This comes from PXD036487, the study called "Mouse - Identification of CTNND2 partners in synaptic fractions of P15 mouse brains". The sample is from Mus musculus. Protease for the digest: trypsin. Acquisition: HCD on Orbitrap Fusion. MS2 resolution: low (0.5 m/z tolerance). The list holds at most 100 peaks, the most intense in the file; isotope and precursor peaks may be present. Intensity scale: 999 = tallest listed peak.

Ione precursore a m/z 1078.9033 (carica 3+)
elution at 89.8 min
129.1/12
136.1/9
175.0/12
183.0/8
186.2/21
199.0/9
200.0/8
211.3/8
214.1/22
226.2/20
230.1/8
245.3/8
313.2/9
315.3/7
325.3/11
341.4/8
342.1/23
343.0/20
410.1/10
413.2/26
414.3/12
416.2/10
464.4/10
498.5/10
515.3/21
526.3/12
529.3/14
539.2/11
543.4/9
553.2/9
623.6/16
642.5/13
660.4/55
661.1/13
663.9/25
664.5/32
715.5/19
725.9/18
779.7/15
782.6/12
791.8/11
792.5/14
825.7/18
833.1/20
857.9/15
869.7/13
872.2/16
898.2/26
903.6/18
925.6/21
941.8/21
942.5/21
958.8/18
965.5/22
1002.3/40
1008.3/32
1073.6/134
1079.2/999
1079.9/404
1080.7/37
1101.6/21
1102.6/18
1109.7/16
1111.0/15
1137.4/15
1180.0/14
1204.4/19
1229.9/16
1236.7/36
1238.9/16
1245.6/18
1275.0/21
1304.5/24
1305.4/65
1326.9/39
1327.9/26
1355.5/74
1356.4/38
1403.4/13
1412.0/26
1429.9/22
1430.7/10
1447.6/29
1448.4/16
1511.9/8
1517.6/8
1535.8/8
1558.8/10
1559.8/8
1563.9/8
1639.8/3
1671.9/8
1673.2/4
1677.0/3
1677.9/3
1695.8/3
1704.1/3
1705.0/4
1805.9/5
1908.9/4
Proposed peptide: NVQALTHNQVVDMLIECPKGSEVTLLVQR - 0.99
Formula: C139H236N40O44S2 | Error: -0.6 ppm | Matched intensity: 21% | Protein match: Membrane-associated guanylate kinase, WW and PDZ domain-containing protein 1 (Magi1, Q6RHR9) | Measured neutral mass: 3233.688 Da | Residues the ladder does not order: N1-V2, T6-V10, V11-D12, G20-L25, L26-Q28
Fragment annotation:
  175.0 y1
  186.2 a2
  214.1 b2
  342.1 b3
  413.2 b4
  515.3 y4
  526.3 b5
  553.2 b10^2
  660.4 b12^2
  663.9 y12^2
  715.5 y13^2
  725.9 b13^2
  782.6 b14^2
  903.6 b16^2
  941.8 y25^3
  958.8 y17^2
  965.5 y26^3
  1101.6 y10
  1102.6 y10 isotope
  1229.9 y11
  1326.9 y12
  1327.9 y12 isotope
  1355.5 y24^2
  1412.0 y25^2
  1429.9 y13
  1430.7 y13 isotope
  1447.6 y26^2
  1558.8 y14
  1559.8 y14 isotope
  1563.9 b14
  1671.9 y15
  1677.0 b15
  1677.9 b15 isotope
  1805.9 b16
  1908.9 b17